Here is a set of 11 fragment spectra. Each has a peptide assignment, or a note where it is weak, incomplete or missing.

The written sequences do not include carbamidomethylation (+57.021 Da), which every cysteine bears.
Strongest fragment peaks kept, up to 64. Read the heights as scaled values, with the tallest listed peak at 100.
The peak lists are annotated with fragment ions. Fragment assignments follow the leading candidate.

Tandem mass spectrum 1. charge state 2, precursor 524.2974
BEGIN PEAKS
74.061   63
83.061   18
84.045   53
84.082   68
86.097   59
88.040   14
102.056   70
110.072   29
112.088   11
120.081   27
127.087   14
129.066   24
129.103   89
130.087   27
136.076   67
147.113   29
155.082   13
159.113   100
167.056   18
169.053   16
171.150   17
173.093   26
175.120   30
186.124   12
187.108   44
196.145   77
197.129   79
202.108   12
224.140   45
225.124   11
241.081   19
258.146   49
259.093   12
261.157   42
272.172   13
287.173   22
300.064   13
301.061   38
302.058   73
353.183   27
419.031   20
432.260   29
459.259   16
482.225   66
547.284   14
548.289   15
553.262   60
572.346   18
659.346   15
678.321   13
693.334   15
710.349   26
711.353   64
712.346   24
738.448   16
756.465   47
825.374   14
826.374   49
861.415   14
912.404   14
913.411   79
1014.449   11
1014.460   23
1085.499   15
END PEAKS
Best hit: none found

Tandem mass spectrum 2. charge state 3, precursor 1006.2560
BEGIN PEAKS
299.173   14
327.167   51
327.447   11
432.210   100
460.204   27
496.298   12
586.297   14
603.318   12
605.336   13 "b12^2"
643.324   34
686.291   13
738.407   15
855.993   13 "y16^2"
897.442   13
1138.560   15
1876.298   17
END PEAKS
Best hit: QALKAGLVDDVVPQSILLEAAVELALKGR - 0.35

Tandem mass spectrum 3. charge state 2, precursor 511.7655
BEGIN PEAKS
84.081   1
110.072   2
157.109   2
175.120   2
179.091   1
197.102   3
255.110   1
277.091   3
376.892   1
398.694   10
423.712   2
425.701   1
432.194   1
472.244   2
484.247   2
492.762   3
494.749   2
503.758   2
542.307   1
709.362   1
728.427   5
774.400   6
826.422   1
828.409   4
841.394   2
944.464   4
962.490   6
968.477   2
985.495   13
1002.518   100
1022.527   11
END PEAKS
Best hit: no confident match

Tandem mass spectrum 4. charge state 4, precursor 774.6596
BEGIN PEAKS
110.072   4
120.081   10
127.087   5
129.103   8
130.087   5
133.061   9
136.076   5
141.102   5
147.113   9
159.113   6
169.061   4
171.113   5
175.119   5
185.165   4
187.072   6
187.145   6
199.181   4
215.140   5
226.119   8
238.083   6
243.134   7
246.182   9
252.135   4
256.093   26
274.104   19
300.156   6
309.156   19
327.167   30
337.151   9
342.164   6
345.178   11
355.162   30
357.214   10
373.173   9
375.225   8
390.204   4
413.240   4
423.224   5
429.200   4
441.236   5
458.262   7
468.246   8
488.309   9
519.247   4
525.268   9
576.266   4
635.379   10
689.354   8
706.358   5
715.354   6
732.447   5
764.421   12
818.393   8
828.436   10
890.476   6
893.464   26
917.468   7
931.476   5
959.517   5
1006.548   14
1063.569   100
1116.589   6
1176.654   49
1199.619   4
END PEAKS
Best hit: no reliable match

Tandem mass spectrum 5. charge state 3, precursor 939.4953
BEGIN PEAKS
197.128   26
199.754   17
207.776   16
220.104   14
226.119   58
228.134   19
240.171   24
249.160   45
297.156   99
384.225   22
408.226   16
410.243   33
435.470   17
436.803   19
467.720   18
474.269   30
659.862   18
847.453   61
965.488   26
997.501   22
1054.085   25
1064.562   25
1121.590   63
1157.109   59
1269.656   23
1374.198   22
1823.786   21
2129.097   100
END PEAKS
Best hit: no confident match

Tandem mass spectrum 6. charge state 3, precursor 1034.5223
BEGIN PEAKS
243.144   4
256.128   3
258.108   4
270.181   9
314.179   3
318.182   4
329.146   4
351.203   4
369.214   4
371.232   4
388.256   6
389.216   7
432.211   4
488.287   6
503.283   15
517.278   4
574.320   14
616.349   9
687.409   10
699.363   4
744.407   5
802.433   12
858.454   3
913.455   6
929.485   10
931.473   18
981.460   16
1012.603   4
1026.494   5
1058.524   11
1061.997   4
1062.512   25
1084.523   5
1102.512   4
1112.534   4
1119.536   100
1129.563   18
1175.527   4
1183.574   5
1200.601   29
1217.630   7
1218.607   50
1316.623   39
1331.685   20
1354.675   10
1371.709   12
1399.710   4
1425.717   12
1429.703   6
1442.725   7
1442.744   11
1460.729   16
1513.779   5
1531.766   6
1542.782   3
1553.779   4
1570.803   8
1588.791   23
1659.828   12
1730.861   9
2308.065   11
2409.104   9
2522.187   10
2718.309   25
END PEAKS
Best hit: unassigned

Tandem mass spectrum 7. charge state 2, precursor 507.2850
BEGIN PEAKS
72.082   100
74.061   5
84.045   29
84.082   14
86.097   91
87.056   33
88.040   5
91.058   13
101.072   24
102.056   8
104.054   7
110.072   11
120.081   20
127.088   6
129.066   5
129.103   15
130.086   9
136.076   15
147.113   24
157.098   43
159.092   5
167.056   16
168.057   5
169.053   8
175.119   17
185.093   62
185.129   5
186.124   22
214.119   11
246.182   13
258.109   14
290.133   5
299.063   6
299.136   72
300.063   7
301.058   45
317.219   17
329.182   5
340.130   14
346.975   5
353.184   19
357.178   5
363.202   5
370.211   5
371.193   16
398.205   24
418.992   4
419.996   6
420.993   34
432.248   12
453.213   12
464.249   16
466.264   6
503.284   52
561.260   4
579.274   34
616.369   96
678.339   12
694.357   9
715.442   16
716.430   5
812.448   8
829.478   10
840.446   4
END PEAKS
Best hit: unknown

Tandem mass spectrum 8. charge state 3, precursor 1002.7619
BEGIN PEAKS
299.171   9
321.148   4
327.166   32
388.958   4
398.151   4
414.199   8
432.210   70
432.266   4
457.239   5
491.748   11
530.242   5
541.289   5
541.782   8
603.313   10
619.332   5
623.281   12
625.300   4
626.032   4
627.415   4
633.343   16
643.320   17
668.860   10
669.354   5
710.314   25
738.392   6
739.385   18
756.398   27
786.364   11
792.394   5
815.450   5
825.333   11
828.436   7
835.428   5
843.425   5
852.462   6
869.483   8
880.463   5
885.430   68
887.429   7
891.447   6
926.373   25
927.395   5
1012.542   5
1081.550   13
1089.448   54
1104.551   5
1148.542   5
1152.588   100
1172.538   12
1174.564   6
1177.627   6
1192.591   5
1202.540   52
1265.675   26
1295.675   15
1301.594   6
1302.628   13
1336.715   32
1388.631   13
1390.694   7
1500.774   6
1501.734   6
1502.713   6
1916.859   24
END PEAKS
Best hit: not identified

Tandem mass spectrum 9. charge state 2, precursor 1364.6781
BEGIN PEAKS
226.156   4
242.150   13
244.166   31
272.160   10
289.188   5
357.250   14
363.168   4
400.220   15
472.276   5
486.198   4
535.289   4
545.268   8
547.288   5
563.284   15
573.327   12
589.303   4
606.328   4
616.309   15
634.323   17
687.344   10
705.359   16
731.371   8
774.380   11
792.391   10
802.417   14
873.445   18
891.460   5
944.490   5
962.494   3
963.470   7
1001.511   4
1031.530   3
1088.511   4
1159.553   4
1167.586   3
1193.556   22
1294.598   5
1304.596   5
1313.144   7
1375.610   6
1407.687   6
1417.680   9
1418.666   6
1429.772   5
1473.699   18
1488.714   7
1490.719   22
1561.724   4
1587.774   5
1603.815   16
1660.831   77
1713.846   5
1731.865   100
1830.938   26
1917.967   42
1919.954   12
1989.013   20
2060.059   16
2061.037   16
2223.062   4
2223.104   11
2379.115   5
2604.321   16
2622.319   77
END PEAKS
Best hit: no peptide assigned

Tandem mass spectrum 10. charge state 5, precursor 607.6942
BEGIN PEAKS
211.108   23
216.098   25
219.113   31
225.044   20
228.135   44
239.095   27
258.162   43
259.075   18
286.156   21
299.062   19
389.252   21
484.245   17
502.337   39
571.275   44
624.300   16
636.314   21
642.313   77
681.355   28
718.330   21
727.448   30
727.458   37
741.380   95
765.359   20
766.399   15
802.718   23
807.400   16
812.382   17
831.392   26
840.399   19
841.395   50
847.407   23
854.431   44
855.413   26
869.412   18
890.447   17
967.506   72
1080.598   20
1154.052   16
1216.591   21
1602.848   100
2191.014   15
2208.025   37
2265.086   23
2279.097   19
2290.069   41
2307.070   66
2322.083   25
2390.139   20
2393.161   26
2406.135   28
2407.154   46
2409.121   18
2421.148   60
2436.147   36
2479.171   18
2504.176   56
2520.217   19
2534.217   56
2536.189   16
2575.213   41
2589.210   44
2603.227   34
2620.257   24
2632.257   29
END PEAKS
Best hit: no peptide assigned

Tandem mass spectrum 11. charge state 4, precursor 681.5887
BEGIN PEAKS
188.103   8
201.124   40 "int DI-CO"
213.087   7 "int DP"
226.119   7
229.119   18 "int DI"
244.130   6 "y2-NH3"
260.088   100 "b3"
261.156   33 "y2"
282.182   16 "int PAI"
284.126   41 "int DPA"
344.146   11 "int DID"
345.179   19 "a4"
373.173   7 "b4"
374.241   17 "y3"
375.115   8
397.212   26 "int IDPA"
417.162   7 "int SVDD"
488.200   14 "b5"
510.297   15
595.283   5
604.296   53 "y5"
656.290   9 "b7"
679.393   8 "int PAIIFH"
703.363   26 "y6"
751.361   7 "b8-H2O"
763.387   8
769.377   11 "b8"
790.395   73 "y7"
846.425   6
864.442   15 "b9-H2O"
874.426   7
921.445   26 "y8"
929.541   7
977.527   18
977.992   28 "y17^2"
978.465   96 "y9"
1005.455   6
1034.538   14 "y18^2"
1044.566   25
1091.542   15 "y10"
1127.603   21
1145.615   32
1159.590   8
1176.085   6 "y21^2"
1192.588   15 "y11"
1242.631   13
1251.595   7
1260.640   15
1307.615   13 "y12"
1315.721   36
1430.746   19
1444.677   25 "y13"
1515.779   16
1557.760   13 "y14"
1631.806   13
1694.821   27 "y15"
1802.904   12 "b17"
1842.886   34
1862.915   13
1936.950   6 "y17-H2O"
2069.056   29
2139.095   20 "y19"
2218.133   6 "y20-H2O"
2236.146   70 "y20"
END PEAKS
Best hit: SGDIDPAIIFHLHDTLGMSVDDINK - 0.99
Monoisotopic mass: 2722.3272 Da
Mass error: -0.6 ppm
Protein match: Acetate kinase (ackA, A0ABD0BSG2)
Residues: 244-268
Order not fixed by the main ion series: S1-D3, I9-F10, N24-K25

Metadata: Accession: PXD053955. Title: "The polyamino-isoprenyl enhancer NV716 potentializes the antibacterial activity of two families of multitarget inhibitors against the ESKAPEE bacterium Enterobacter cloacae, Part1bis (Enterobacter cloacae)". Taxon: Enterobacter cloacae. The enzyme used for digestion was trypsin. Instrument for these spectra: Q Exactive Plus. These are deconvoluted peaks, so an ion of higher charge, the precursor included, can appear at its 1+ m/z.